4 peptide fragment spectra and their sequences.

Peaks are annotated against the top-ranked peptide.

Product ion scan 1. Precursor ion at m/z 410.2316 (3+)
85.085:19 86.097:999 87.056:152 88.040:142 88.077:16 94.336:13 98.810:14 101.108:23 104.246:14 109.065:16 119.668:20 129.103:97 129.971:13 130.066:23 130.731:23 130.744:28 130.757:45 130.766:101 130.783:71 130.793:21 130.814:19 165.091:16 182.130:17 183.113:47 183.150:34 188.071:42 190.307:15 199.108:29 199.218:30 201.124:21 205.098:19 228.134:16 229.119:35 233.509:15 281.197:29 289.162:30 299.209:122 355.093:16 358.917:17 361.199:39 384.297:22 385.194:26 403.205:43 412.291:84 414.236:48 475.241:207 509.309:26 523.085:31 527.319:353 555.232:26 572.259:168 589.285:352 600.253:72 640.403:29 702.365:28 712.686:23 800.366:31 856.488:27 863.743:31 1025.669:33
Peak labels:
y1	205.098
y2	361.199
y3	475.241
y4	589.285
y5	702.365
b3	299.209
b4	412.291
b5	527.319
b6	640.403
y4-NH3	572.259
y6-NH3	800.366
b2-H2O	182.130
b2-NH3	183.113
b3-H2O	281.197
b5-H2O	509.309
a1	101.108
a4	384.297
internal-ID-CO	201.124
internal-LN	228.134
internal-ID	229.119
internal-NNR	385.194
Imm-L/I	86.097
Imm-N	87.056
Imm-D	88.040
Proposed peptides:
#1 KAVIDLNNRW: 0.99
Mass error: +0.5 ppm
Intensity explained: 73%

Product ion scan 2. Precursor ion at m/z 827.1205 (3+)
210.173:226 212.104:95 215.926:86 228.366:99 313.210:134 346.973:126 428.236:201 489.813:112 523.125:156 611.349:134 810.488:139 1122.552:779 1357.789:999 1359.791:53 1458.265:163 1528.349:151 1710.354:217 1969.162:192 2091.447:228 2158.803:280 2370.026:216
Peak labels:
y6	611.349
y8	810.488
y12	1357.789
b2	313.210
b3	428.236
b8	1122.552
Proposed peptides:
#1 RRDQKWHDKQYKKAHLGTAL: 0.90
Mass error: +1.6 ppm
Intensity explained: 50%

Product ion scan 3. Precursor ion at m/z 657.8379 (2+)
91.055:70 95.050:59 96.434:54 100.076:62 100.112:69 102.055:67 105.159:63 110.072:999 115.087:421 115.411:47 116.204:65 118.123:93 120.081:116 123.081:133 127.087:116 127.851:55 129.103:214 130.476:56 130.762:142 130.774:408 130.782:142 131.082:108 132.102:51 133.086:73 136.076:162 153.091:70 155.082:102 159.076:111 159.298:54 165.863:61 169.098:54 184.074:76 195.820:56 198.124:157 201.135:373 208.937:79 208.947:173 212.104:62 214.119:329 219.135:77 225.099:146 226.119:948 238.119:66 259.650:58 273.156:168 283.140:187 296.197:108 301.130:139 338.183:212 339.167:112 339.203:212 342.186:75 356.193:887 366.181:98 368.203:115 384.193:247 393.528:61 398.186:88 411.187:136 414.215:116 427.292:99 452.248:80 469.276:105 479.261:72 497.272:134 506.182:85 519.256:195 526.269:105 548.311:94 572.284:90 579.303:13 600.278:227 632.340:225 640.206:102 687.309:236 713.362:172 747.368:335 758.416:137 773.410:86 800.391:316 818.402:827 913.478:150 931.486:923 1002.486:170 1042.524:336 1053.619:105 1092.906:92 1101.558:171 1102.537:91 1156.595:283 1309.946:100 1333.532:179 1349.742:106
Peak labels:
y1	132.102
y2	219.135
y3	356.193
y4	519.256
y5	632.340
y6	747.368
y7	818.402
y8	931.486
y10	1156.595
b2	159.076
b4	384.193
b5	497.272
y3-H2O	338.183
y7-H2O	800.391
y8-H2O	913.478
y9-NH3	1042.524
b3-H2O	238.119
b4-H2O	366.181
b5-H2O	479.261
a2	131.082
a5	469.276
internal-GP-CO	127.087
internal-GP	155.082
internal-PQ-CO	198.124
internal-HS	225.099
internal-PQ	226.119
internal-GPQ	283.140
internal-YH	301.130
internal-PQL	339.203
internal-LYH	414.215
Imm-H	110.072
Imm-Y	136.076
Proposed peptides:
#1 TGPQLADLYHSL: 0.99
Mass error: -0.2 ppm
Intensity explained: 55%

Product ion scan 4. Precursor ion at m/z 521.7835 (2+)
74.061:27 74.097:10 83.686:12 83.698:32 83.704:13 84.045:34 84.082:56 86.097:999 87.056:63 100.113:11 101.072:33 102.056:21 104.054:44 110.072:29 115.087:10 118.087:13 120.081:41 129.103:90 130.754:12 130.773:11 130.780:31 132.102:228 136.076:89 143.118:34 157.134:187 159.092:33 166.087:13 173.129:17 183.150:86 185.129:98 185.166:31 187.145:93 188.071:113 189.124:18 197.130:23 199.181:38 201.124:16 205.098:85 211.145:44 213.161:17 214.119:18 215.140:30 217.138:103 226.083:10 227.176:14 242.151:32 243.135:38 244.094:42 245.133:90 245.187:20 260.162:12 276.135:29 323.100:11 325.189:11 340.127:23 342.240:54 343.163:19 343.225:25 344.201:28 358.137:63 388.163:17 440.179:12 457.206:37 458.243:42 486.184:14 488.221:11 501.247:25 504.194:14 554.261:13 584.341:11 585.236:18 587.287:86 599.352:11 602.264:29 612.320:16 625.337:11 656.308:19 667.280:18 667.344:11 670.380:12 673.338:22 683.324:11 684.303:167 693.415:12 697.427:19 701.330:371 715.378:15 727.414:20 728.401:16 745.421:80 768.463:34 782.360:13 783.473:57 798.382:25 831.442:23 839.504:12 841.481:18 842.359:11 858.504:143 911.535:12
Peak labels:
y1	132.102
y2	245.187
y3	342.240
b2	245.133
b3	344.201
b4	458.243
b5	587.287
b6	701.330
b7	798.382
y2-H2O	227.176
b6-H2O	683.324
b6-NH3	684.303
a2	217.138
a6	673.338
internal-PL-CO	183.150
internal-LV-CO	185.166
internal-PL	211.145
internal-LV	213.161
internal-VN	214.119
internal-NE-H2O	226.083
internal-NE	244.094
internal-NPL	325.189
internal-NEN-H2O	340.127
internal-VNE	343.163
internal-NEN	358.137
internal-VNEN	457.206
Imm-E-H2O	84.045
Imm-L/I	86.097
Imm-N	87.056
Imm-E	102.056
Imm-M	104.054
Proposed peptides:
#1 MLVNENPLL: 0.99
Mass error: -0.4 ppm
Intensity explained: 56%

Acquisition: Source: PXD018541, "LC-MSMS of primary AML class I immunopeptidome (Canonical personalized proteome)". Source species: Homo sapiens. The study sought tumor-specific antigens for an anti-leukemia vaccine by deep profiling of MHC class I-presented peptides from primary acute myeloid leukemia samples of 19 patients. Immunopeptidomes were searched against personalized canonical proteomes derived from each patient's RNA sequencing. One patient sample was expanded as a xenograft tumor in immunodeficient mice. Data were acquired on peptides that had not been treated with a protease. These spectra were measured on Q Exactive HF.